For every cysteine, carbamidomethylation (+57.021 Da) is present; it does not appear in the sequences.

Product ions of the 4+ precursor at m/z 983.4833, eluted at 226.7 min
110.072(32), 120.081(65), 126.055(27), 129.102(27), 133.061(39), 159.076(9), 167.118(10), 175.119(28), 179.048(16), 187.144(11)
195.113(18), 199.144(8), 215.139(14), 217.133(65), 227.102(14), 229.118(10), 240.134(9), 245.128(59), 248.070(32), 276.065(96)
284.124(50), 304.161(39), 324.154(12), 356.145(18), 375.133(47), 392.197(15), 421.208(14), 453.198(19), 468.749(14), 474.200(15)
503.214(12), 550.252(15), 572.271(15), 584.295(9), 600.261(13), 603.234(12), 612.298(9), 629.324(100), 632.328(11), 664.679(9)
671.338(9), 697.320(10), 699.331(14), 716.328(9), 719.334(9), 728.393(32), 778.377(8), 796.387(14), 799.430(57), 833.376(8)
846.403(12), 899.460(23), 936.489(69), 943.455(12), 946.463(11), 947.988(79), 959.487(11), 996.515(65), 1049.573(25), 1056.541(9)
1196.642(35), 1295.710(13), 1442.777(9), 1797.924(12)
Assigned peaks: 175.119 is y1 +R, 304.161 is y2 +E, 629.324 is y5 +PVE, 728.393 is y6 +V, 799.430 is y7 +A, 936.489 is y8 +H, 468.749 is y8^2, 1049.573 is y9 +I, 1196.642 is y10 +F, 1295.710 is y11 +V, 1442.777 is y12 +F, 1797.924 is y15 +PEE, 899.460 is y15^2, 947.988 is y16^2 +P, 632.328 is y16^3, 996.515 is y17^2 +P, 664.679 is y17^3, 276.065 is b2 +N[Deamidated]C, 375.133 is b3 +V, 474.200 is b4 +V, 716.328 is b6 +EL, 612.298 is y5-NH3, 248.070 is a2, 167.118 is int PP-CO, 195.113 is int PP, 199.144 is int VV, 217.133 is int PF-CO, 227.102 is int EP, 229.118 is int VE, 245.128 is int PF, 324.154 is int PPE, 356.145 is int EEP, 392.197 is int PFF, 421.208 is int PPPE, 453.198 is int PPEE, 503.214 is int EEPF, 550.252 is int PPPEE, 697.320 is int PPPEEF, 699.331 is int PPEEFV, 110.072 is immonium H, 120.081 is immonium F
Proposed sequence: N[Deamidated]CVVELNFGQKEEPFFPPPEEFVFIHAVPVEER
Confidence: 99%
Modified residues: deamidation on N1 | Chemical formula: C183H264N42O53S | Calculated monoisotopic mass: 3929.8975 Da | Error: +1.7 ppm | Bond coverage: 17 of 32 | Protein's organism: Homo sapiens | Residues the ladder does not order: N1-C2, E5-L6, N7-F16, P19-E21, P29-E31

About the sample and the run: Biological source: Homo sapiens. Cleaved with trypsin. Fragmentation technique: HCD.